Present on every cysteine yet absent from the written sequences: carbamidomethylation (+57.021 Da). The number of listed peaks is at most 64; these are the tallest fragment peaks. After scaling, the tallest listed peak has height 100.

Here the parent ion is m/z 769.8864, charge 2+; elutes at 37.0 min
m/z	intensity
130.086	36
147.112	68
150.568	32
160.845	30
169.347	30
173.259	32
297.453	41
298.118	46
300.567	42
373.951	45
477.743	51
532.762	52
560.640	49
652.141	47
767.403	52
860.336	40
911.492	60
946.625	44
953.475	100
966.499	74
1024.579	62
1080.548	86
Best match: TSNGVNAQTFCLVK - 0.90
Formula: C65H107N19O22S | Monoisotopic mass: 1537.7559 Da | Precursor mass error: +1.5 ppm | Share of listed intensity explained: 28% | Cleavages seen: 4 of 13
Annotation:
130.086	y1-NH3
147.112	y1
767.403	y6
966.499	y8
1080.548	y9

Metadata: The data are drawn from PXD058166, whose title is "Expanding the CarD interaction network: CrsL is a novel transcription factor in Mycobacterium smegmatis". The origin of the sample is Mycolicibacterium smegmatis. The sample: material: cells; genotype: CarD-FLAG; treatment: anhydrotetracycline induction; dose: 1 ng/mL anhydrotetracycline; time: stationary phase (24 h); medium: Middlebrook 7H9 with 0.2% glycerol and 0.05% Tween 80; extract: anti-FLAG immunoprecipitation eluate. Enzyme: trypsin. These are HCD spectra acquired on Orbitrap Fusion Lumos.